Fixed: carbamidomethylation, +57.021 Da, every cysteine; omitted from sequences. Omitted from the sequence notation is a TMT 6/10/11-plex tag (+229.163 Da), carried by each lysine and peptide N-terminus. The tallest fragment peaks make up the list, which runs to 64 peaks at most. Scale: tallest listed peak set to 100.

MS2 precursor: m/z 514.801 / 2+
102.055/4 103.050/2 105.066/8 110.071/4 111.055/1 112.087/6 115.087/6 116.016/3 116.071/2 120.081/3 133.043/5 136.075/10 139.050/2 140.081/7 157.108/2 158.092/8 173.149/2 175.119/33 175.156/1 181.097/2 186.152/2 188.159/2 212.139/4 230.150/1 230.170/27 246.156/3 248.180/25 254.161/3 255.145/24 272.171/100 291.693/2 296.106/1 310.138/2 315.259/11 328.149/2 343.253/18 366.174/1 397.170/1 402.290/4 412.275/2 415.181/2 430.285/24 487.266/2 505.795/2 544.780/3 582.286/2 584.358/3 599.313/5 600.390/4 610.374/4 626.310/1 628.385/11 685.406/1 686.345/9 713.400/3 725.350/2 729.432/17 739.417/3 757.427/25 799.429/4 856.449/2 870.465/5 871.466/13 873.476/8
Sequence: LSPTEPR
Assignment confidence: 98%
Also possible: none found
Molecular formula: C42[13C]4H78N11[15N]O14
Calculated monoisotopic mass: 1027.5865 Da
Matched intensity: 71%
Backbone bonds with an ion: 5 of 6
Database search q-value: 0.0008
Order not shown by the fragments: P3-T4
Interpreted peaks:
102.055  Imm-E
112.087  Imm-R-NH3
157.108  y1-H2O
158.092  y1-NH3
175.119  y1
230.170  intact tag
254.161  y2-H2O
255.145  y2-NH3
272.171  y2
310.138  int PTE-H2O
315.259  a1
328.149  int PTE
343.253  b1
402.290  a2
412.275  b2-H2O
415.181  int SPTE
430.285  b2
505.795  p-H2O(2+)
582.286  y5-NH3
599.313  y5
600.390  a4
610.374  b4-H2O
628.385  b4
686.345  y6
729.432  a5
739.417  b5-H2O
757.427  b5

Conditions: The analysed material came from Mus musculus. The sample: material: primary lung fibroblasts; tmt channels: control, hypoosmotic, hyperosmotic, low temperature, high temperature (duplicates) mixed in one run. Proteolysis: trypsin. MS/MS on Q Exactive, fragmentation by HCD.